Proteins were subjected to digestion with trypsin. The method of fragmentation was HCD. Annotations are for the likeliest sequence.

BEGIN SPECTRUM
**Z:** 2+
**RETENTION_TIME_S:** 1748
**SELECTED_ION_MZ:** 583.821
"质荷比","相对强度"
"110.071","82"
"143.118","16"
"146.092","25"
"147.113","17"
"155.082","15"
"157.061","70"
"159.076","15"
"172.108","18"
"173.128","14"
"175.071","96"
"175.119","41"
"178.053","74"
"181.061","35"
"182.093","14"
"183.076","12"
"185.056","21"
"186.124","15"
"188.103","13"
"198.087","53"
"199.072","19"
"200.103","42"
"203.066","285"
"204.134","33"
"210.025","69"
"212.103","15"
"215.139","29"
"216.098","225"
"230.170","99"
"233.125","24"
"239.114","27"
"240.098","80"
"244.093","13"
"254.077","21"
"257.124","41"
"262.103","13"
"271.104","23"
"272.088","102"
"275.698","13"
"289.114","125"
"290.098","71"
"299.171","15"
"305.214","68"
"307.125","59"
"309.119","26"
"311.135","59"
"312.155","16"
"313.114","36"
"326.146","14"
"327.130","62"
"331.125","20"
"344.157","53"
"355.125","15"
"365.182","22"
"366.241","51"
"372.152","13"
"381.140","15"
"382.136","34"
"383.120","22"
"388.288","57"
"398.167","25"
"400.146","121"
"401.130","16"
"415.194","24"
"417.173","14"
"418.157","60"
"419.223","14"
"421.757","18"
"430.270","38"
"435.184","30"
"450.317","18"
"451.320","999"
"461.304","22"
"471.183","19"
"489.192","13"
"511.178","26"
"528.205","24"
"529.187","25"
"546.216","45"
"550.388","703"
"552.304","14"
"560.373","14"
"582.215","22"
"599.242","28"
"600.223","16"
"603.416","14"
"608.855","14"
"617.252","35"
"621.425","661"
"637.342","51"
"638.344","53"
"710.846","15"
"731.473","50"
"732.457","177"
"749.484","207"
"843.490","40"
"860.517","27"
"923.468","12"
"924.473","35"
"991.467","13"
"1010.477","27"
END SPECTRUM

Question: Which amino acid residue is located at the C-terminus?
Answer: K, lysine.

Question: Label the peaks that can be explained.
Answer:
451.32 → y1 +K[TMTpro]
550.39 → y2 +V
621.43 → y3 +A
749.48 → y4 +Q
203.07 → b2 +SD
290.10 → b3 +S
418.16 → b4 +Q
546.22 → b5 +Q
617.25 → b6 +A
603.42 → y3-H2O
731.47 → y4-H2O
732.46 → y4-NH3
860.52 → y5-NH3
185.06 → b2-H2O
272.09 → b3-H2O
400.15 → b4-H2O
401.13 → b4-NH3
528.21 → b5-H2O
529.19 → b5-NH3
599.24 → b6-H2O
600.22 → b6-NH3
175.07 → a2
262.10 → a3
172.11 → int(QA-CO)
188.10 → int(SQ-CO)
198.09 → int(SQ-H2O)
200.10 → int(QA)
216.10 → int(SQ)
257.12 → int(QQ)
299.17 → int(QAV)
313.11 → int(DSQ-H2O)
326.15 → int(SQQ-H2O)
331.13 → int(DSQ)
344.16 → int(SQQ)
415.19 → int(SQQA)
305.21 → cleaved tag

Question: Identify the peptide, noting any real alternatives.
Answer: SDSQQAVK[TMTpro] (99%)